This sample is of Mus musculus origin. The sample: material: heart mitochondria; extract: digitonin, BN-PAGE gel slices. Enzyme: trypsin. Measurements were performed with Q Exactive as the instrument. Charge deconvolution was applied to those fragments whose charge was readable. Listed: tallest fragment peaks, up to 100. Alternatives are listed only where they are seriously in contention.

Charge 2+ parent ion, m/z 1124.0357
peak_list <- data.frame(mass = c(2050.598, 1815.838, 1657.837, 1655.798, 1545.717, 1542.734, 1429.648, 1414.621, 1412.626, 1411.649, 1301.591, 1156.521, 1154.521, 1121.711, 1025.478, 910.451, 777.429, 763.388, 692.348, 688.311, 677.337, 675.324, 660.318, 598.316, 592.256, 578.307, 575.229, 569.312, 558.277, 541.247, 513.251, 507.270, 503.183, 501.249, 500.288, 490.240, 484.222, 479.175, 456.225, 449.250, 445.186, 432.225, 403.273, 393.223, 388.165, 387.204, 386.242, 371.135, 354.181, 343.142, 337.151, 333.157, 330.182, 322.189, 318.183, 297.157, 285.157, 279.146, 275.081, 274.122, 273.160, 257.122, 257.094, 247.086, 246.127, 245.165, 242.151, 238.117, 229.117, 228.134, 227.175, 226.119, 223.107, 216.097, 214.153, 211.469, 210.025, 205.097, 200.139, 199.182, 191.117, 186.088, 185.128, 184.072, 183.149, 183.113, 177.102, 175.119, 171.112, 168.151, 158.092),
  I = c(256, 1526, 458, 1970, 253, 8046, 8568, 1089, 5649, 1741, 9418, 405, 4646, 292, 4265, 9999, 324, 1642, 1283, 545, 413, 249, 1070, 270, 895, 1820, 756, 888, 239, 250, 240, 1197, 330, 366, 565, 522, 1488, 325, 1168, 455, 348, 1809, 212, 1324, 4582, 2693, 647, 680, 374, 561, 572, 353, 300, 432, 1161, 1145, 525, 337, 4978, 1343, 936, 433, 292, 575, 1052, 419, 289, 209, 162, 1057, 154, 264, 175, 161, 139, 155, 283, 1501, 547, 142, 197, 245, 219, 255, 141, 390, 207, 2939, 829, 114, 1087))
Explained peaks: 175.12: y1 | 322.19: y2 | 393.22: y3 | 507.27: y4 | 578.31: y5 | 692.35: y6 | 763.39: y7 | 910.45: y8 | 1025.48: y9 | 513.25: y9^2+ | 1154.52: y10 | 1301.59: y11 | 1429.65: y12 | 1542.73: y13 | 1655.80: y14 | 1815.84: y15 | 205.10: b2 | 318.18: b3 | 432.23: b4 | 592.26: b5 | 158.09: y1-NH3 | 490.24: y4-NH3 | 675.32: y6-NH3 | 1411.65: y12-H2O | 1412.63: y12-NH3 | 575.23: b5-NH3 | 688.31: b6-NH3 | 177.10: a2 | 171.11: int. GI | 186.09: int. AN | 199.18: int. LI-CO | 200.14: int. IN-CO | 227.18: int. LI | 228.13: int. IN | 242.15: int. IQ | 246.13: int. C[+57.0215]L-CO | 247.09: int. NC[+57.0215]-CO | 257.12: int. ANA | 274.12: int. C[+57.0215]L | 275.08: int. NC[+57.0215] | 285.16: int. GIN | 333.16: int. FAN | 387.20: int. C[+57.0215]LI | 388.17: int. INC[+57.0215] | 445.19: int. GINC[+57.0215] | 501.25: int. INC[+57.0215]L
Plausible peptides:
1) FGINC[+57.0215]LIQFEDFANANAFR (confidence 0.99)
Elemental formula: C102H147N27O29S; Mass error: -0.5 ppm; Matched intensity: 83%; Backbone bonds with an ion: 17 of 18; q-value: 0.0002; Protein match: NADP-dependent malic enzyme, mitochondrial (Me3, Q8BMF3); Protein's organism: Mus musculus; Observed mass: 2246.057 Da; Order not shown by the fragments: F1-G2